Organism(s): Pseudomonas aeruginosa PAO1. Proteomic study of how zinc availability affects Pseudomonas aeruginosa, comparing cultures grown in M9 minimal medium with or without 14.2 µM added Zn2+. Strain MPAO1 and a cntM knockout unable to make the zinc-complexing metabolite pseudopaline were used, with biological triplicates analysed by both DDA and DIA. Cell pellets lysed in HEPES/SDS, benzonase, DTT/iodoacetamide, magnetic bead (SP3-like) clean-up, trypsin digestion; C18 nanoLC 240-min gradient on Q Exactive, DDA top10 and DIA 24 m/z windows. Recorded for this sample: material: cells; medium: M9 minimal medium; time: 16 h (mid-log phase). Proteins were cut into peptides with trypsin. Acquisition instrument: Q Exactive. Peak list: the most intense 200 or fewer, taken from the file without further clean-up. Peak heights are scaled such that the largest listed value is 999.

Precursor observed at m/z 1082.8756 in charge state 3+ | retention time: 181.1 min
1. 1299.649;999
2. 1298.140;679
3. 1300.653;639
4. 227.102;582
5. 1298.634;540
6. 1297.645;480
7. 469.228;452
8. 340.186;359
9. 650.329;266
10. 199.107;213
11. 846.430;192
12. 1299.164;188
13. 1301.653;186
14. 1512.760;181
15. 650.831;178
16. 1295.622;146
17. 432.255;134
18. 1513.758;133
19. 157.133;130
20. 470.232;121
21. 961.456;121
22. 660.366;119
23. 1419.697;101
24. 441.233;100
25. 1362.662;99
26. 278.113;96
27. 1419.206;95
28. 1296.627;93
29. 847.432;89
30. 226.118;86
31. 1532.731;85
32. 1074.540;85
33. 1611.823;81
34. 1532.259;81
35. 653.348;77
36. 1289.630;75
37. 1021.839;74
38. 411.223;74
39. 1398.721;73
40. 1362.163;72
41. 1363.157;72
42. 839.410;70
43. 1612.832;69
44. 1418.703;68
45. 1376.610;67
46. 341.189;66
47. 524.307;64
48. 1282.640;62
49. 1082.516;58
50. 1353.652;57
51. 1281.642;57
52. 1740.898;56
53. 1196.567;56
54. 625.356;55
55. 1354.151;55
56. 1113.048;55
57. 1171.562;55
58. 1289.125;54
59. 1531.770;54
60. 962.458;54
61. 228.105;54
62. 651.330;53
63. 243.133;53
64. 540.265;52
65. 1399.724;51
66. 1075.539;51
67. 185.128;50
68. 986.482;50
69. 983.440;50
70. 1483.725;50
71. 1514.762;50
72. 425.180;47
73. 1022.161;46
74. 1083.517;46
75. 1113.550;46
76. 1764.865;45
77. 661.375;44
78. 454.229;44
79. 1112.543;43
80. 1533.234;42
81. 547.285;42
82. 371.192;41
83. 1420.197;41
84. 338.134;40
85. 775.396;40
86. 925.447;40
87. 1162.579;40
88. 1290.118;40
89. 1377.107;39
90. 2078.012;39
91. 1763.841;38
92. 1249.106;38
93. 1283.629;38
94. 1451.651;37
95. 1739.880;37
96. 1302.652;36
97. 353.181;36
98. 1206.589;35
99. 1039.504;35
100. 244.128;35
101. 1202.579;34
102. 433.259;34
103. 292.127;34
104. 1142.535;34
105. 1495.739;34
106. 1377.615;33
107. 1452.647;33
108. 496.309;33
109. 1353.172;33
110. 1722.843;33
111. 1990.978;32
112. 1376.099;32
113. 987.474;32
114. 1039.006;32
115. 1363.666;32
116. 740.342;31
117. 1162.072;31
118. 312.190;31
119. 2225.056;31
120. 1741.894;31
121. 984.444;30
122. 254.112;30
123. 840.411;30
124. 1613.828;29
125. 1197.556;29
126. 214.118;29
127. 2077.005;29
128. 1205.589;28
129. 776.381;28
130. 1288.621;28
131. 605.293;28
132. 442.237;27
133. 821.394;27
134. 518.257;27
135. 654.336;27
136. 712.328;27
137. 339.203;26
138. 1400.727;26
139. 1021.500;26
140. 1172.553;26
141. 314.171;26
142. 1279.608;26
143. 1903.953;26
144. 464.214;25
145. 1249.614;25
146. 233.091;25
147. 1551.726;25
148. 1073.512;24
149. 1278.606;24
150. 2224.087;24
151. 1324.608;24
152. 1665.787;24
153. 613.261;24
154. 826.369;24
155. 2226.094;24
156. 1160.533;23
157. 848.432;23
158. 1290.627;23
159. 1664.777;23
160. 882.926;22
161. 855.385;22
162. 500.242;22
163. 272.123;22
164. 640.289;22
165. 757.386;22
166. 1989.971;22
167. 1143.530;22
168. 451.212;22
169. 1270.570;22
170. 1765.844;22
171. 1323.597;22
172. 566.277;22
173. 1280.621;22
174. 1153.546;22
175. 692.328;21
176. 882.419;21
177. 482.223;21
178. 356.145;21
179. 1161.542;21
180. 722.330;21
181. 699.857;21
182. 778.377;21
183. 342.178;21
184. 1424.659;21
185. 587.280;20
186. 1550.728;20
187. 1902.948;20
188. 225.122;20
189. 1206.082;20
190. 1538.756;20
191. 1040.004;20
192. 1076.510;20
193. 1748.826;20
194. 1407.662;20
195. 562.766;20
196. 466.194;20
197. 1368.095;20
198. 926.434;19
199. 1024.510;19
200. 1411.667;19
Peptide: ALPELEPSSVFSSYQVNVPQIDADIDREK
Confidence: 0.99
PTMs: none
Elemental formula: C143H224N36O50
Mass error: -1.3 ppm
Precursor neutral mass: 3245.605 Da
Stretches of unproven order: A1-L2, P3-E4, P19-Q20, R27-K29
Fragment ions: 432.255 y(3), 547.285 y(4), 660.366 y(5), 775.396 y(6), 846.430 y(7), 961.456 y(8), 1074.540 y(9), 1299.649 y(11), 650.329 y(11)^2+, 1398.721 y(12), 699.857 y(12)^2+, 1512.760 y(13), 1611.823 y(14), 1739.880 y(15), 1902.948 y(16), 1989.971 y(17), 2077.005 y(18), 1039.006 y(18)^2+, 2224.087 y(19), 1112.543 y(19)^2+, 1162.072 y(20)^2+, 1205.589 y(21)^2+, 1249.106 y(22)^2+, 1297.645 y(23)^2+, 1362.163 y(24)^2+, 1418.703 y(25)^2+, 1021.500 y(27)^3+, 185.128 b(2), 411.223 b(4), 524.307 b(5), 653.348 b(6), 757.386 y(6)-18, 1281.642 y(11)-18, 1282.640 y(11)-17, 1495.739 y(13)-17, 1722.843 y(15)-17, 986.482 y(17)-18^2+, 1288.621 y(23)-18^2+, 1289.125 y(23)-17^2+, 1353.652 y(24)-17^2+, 157.133 a(2), 496.309 a(5), 625.356 a(6), 199.107 PE-28 internal, 214.118 VN internal, 225.122 EL-18 internal, 226.118 PQ internal, 227.102 PE internal, 243.133 EL internal, 254.112 PSS-18 internal, 272.123 PSS internal, 292.127 YQ internal, 338.134 SSY internal, 339.203 PQI internal, 340.186 LPE internal, 342.178 QVN internal, 371.192 PSSV internal, 454.229 PQID internal, 466.194 SSYQ internal, 469.228 PELE internal, 500.242 DIDR internal, 518.257 PSSVF internal, 566.277 PELEP internal, 605.293 PSSVFS internal, 640.289 PQIDAD internal, 228.105 PE internal M+1, 341.189 LPE internal M+1, 433.259 y(3) M+1, 470.232 PELE internal M+1, 650.831 y(11)^2+ M+1, 651.330 y(11)^2+ M+2, 847.432 y(7) M+1, 848.432 y(7) M+2, 962.458 y(8) M+1, 1021.839 y(27)^3+ M+1, 1039.504 y(18)^2+ M+1, 1040.004 y(18)^2+ M+2, 1075.539 y(9) M+1, 1113.048 y(19)^2+ M+1, 1113.550 y(19)^2+ M+2, 1162.579 y(20)^2+ M+1, 1206.082 y(21)^2+ M+1, 1206.589 y(21)^2+ M+2, 1249.614 y(22)^2+ M+1, 1289.630 y(23)-17^2+ M+1, 1298.140 y(23)^2+ M+1, 1298.634 y(23)^2+ M+2, 1300.653 y(11) M+1, 1301.653 y(11) M+2, 1302.652 y(11) M+3, 1354.151 y(24)-17^2+ M+1, 1362.662 y(24)^2+ M+1, 1363.157 y(24)^2+ M+2, 1363.666 y(24)^2+ M+3, 1399.724 y(12) M+1, 1400.727 y(12) M+2, 1419.206 y(25)^2+ M+1, 1419.697 y(25)^2+ M+2, 1420.197 y(25)^2+ M+3, 1513.758 y(13) M+1, 1514.762 y(13) M+2, 1612.832 y(14) M+1, 1613.828 y(14) M+2, 1740.898 y(15) M+1, 1741.894 y(15) M+2, 1903.953 y(16) M+1, 1990.978 y(17) M+1, 2078.012 y(18) M+1